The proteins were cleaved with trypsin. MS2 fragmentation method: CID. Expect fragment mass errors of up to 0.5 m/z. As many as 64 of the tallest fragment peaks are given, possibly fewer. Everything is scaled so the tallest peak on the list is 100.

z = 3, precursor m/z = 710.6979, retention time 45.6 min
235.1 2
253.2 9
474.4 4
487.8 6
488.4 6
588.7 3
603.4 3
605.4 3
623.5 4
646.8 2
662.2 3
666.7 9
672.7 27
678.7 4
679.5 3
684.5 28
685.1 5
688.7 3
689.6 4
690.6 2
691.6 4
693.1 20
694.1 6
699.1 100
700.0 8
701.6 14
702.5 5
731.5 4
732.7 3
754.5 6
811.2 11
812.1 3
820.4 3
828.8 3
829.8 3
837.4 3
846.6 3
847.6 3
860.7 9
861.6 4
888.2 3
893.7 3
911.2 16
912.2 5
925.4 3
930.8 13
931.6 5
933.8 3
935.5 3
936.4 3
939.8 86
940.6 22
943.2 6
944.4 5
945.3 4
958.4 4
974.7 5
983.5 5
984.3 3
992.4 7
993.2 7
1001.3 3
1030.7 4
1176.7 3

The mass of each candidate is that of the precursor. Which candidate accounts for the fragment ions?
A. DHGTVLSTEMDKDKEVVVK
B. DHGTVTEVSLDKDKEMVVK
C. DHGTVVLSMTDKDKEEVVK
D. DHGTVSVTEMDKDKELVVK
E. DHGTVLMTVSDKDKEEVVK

It is E, DHGTVLMTVSDKDKEEVVK. The counts of b and y ions that match are 13 for A, 12 for B, 17 for C, 9 for D and 21 for E.

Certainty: firm, 99%
Fragment matches: 235.1 b2-H2O, 253.2 b2, 474.4 y4, 603.4 y5, 672.7 y18³⁺, 731.5 y6, 811.2 y14²⁺, 837.4 b8-H2O, 846.6 y7, 860.7 y15²⁺, 911.2 y16²⁺, 930.8 y17-H2O²⁺ or y17-NH3²⁺, 939.8 y17²⁺, 943.2 b17²⁺, 992.4 b18²⁺, 1176.7 y10